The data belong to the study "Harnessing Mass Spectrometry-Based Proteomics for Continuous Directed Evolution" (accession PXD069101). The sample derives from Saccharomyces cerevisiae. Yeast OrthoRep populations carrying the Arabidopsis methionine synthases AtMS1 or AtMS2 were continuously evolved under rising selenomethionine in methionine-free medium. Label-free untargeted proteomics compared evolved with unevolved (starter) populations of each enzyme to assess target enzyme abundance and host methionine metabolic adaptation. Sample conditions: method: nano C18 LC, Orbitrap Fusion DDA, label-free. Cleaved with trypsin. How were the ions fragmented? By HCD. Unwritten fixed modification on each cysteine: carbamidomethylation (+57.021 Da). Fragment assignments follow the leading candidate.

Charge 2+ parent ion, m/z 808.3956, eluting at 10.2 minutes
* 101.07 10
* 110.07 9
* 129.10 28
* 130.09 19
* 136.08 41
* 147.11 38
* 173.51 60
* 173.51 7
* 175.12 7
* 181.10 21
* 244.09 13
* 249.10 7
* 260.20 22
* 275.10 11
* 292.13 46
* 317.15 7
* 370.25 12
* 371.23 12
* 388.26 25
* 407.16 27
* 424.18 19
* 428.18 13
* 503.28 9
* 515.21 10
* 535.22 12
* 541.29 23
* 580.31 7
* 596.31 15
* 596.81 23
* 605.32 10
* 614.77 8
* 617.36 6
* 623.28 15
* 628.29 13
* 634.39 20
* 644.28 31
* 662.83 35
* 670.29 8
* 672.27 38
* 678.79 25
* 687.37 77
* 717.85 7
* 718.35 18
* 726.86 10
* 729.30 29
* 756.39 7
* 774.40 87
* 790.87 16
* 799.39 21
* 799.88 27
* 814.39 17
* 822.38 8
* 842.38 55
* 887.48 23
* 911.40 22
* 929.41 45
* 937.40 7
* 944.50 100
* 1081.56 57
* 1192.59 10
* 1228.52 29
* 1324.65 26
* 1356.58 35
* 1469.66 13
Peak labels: 944.50 y9, 774.40 y7, 687.37 y6, 1081.56 y10, 842.38 b7, 292.13 b2, 929.41 b8, 136.08 immonium Y, 672.27 b5, 147.11 y1, 1356.58 b12, 662.83 y12²⁺, 644.28 a5, 1228.52 b11, 729.30 b6, 129.10 y1-H2O, 407.16 b3, 799.88 prec-NH3²⁺, 1324.65 y12, 678.79 b12²⁺, 388.26 y3, 596.81 y11-NH3²⁺, 887.48 y8, 541.29 y10²⁺, 911.40 b8-H2O, 260.20 y2, 799.39 prec-H2O²⁺, 130.09 y1-NH3, 718.35 y13-NH3²⁺, 814.39 a7, 596.31 y11-H2O²⁺, 244.09 int QD, 1469.66 b13, 428.18 int PSDQ, 371.23 y3-NH3, 535.22 b4, 370.25 y3-H2O, 275.10 b2-NH3, 726.86 y13²⁺, 1192.59 y11-NH3, 605.32 y11²⁺, 101.07 immonium Q, 503.28 y4, 110.07 immonium H, 614.77 b11²⁺, 717.85 y13-H2O²⁺, 756.39 y7-H2O
Proposed peptide: YQDQHGISPSDQIK 0.99
Molecular formula: C69H106N20O25 | Calculated monoisotopic mass: 1614.7638 Da | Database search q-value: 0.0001 | Protein's organism: Saccharomyces cerevisiae